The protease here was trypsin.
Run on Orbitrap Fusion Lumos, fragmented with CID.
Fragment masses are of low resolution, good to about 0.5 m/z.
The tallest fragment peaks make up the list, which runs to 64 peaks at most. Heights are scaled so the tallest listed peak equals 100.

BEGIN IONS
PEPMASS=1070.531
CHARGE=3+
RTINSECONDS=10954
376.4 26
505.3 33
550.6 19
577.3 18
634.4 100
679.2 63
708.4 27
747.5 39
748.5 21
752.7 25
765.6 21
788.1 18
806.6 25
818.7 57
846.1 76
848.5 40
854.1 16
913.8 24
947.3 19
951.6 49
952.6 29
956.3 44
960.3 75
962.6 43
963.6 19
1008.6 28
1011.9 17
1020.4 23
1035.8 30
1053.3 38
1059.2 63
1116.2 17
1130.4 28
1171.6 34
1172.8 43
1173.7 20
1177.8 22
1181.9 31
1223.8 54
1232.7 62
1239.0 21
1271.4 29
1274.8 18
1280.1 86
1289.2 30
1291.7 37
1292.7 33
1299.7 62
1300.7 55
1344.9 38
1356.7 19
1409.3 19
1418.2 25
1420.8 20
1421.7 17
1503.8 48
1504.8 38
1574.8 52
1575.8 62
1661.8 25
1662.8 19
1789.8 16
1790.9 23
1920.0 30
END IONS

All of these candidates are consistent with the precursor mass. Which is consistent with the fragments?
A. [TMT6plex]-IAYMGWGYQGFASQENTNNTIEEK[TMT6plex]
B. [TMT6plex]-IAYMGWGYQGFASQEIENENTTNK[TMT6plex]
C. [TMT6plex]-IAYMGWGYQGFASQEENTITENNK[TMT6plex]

It is A, [TMT6plex]-IAYMGWGYQGFASQENTNNTIEEK[TMT6plex].

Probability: 0.99
Interpreted peaks: y1 = 376.4; y2 = 505.3; b3 = 577.3; y3 = 634.4; b4 = 708.4; y4 = 747.5; y4 isotope = 748.5; b5 = 765.6; b12 2+ = 788.1; y12 2+ = 818.7; y5 = 848.5; y13 2+ = 854.1; b6 = 951.6; b6 isotope = 952.6; y15 2+ = 956.3; b15 2+ = 960.3; y6 = 962.6; y6 isotope = 963.6; b7 = 1008.6; y16 2+ = 1020.4; y18 2+ = 1130.4; b8 = 1171.6; b19-H2O 2+ = 1172.8; y8 = 1177.8; b19 2+ = 1181.9; y9 = 1291.7; y9 isotope = 1292.7; b9 = 1299.7; b9 isotope = 1300.7; b10 = 1356.7; y10 = 1420.8; y10 isotope = 1421.7; b11 = 1503.8; b11 isotope = 1504.8; b12 = 1574.8; b12 isotope = 1575.8; b13 = 1661.8; b13 isotope = 1662.8; b14 = 1789.8